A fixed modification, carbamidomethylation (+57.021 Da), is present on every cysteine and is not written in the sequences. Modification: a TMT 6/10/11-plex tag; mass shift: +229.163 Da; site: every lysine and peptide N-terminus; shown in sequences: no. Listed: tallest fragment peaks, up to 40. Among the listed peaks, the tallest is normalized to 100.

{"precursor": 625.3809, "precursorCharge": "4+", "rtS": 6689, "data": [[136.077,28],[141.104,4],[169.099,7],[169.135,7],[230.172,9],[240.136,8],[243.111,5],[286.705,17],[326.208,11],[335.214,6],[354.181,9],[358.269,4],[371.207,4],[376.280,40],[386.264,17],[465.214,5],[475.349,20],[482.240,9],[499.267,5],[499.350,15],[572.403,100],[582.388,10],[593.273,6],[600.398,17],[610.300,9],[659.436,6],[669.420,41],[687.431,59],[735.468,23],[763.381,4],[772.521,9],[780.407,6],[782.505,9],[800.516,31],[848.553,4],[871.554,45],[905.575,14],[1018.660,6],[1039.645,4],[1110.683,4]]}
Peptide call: GVLTSLAPAANQQLGLYPVK
Posterior probability: 0.99
Formula: C109[13C]8H194N26[15N]2O31
Precursor mass error: +10.8 ppm
Intensity explained: 92%
Cleavages seen: 15 of 19
Measured neutral mass: 2497.494 Da
Fragment ions: immonium Y at 136.077, internal AP-CO at 141.104, internal AP at 169.099, intact tag at 230.172, internal APA at 240.136, internal NQ at 243.111, y3^2 at 286.705, internal PAAN at 354.181, a2 at 358.269, y1 at 376.280, b2 at 386.264, y2 at 475.349, internal PAANQ at 482.240, b3 at 499.350, y3 at 572.403, b4-H2O at 582.388, b4 at 600.398, internal PAANQQ at 610.300, a5 at 659.436, b5-H2O at 669.420, b5 at 687.431, y4 at 735.468, a6 at 772.521, b6-H2O at 782.505, b6 at 800.516, y5 at 848.553, b7 at 871.554, y6 at 905.575, y7 at 1018.660, b9 at 1039.645, b10 at 1110.683

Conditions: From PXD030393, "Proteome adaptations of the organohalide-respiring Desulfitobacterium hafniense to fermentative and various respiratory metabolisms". The sample originates from Desulfitobacterium hafniense DCB-2. Recorded for this sample: strain: DCB-2; material: cells; extract: OFF-Gel peptide fraction; fraction: 12. Cleavage enzyme: trypsin. Recorded with HCD fragmentation (instrument: Orbitrap Fusion Lumos).